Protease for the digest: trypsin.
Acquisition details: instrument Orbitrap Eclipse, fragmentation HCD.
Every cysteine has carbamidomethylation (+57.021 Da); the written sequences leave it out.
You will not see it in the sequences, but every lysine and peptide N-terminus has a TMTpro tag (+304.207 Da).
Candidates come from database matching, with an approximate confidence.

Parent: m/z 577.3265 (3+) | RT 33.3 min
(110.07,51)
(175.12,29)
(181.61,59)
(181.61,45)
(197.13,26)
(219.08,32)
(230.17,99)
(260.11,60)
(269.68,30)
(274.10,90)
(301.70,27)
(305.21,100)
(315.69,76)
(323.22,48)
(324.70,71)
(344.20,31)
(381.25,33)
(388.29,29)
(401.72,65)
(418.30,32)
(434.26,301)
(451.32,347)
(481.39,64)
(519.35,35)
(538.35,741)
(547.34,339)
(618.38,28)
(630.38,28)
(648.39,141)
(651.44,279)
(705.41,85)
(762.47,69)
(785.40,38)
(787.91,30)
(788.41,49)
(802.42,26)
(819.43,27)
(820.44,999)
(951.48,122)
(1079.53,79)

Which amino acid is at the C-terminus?
It is lysine (K).

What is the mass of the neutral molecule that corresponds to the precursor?
1728.958 Da, which is the difference m/z − 1.00728 multiplied by 3.

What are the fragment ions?
m/z 451.32: y1 +K
m/z 538.35: y2 +S
m/z 269.68: y2(2+)
m/z 651.44: y3 +L
m/z 434.26: b1 +E
m/z 547.34: b2 +L
m/z 648.39: b3 +T
m/z 705.41: b4 +G
m/z 820.44: b5 +D
m/z 951.48: b6 +M
m/z 1079.53: b7 +Q
m/z 762.47: y4-17
m/z 381.25: y4-18(2+)
m/z 630.38: b3-18
m/z 802.42: b5-18
m/z 519.35: a2
m/z 260.11: internal MQ
m/z 274.10: internal TGD
m/z 305.21: whole tag

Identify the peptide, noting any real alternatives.
1) ELTGDMQLSK [0.99]

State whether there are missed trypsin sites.
No.

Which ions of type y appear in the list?
y1, y2 and y3.

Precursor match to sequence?
Taking 577.3265 as the calculated m/z, the error equals 0.0 ppm.